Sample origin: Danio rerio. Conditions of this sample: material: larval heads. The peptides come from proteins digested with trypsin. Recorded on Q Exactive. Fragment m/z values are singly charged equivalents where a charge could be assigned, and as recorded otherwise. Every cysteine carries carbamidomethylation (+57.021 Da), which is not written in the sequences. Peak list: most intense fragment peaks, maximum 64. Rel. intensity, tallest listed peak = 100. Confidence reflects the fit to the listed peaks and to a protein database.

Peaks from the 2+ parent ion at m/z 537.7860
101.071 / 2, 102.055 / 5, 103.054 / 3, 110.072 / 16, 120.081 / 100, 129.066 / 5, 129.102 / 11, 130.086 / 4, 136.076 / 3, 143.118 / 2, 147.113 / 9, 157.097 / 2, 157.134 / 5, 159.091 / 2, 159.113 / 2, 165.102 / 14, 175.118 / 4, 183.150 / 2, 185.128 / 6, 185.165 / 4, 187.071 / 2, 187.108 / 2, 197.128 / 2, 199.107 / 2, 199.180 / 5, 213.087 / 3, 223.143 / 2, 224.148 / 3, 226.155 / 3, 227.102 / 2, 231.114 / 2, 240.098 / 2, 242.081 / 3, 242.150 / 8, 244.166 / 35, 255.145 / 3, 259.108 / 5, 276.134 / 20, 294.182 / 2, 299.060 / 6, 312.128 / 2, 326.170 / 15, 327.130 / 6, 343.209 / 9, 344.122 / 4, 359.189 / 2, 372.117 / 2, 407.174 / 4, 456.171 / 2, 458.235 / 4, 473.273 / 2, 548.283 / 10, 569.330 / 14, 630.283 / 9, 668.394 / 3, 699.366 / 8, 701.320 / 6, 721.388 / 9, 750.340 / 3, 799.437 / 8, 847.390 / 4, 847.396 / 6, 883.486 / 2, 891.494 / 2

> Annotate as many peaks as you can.
y1 147.113 | y2 244.166 | y3 359.189 | y5 569.330 | y6 668.394 | y7 799.437 | b2 276.134 | b3 407.174 | y1-H2O 129.102 | y1-NH3 130.086 | y2-H2O 226.155 | b2-NH3 259.108 | VP internal 197.128 | DP internal 213.087 | MV internal 231.114 | PLD internal 326.170 | Imm-Q 101.071 | Imm-F 120.081

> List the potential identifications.
FQMVPLDPK - 0.99

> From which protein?
Thrombospondin-1 (thbs1b, F1QL35), residues 961 to 969.

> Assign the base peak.
At m/z 120.081: Imm-F, corresponding to the immonium ion of phenylalanine.

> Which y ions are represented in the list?
y1, y2, y3, y5, y6 and y7.